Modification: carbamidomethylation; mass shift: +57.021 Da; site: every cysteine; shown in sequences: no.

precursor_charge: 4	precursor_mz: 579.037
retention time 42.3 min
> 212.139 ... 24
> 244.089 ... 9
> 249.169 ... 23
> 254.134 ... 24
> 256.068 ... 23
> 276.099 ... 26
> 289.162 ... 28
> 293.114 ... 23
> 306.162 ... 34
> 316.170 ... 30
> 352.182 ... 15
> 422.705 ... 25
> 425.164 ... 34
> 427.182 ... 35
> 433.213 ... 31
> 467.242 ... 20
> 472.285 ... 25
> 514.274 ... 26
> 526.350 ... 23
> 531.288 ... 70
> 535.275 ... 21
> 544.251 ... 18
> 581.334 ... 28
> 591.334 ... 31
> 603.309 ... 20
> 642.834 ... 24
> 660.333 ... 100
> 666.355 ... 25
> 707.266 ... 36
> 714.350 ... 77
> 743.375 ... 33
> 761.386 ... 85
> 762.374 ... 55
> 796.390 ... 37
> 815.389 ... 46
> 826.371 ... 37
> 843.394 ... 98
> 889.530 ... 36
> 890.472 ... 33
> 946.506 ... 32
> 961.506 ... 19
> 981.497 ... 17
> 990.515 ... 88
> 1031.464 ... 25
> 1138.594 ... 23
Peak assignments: 289.162 y2, 531.288 y4, 660.333 y5, 761.386 y6, 990.515 y8, 642.834 y10(2+), 514.274 b4, 714.350 b6, 843.394 b7, 743.375 y6-18, 826.371 b7-17
Peptide call: NRKDAEEWFFTKTEELNR
Conf.: 0.99
Formula: C102H153N29O33
Explained intensity: 42%
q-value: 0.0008
Organism: Homo sapiens

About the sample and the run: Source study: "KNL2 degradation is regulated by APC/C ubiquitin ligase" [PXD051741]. Species: Arabidopsis thaliana. The sample: extract: IgG bead affinity purification, in-gel tryptic digest. Digestion: trypsin. The spectra were recorded on maXis.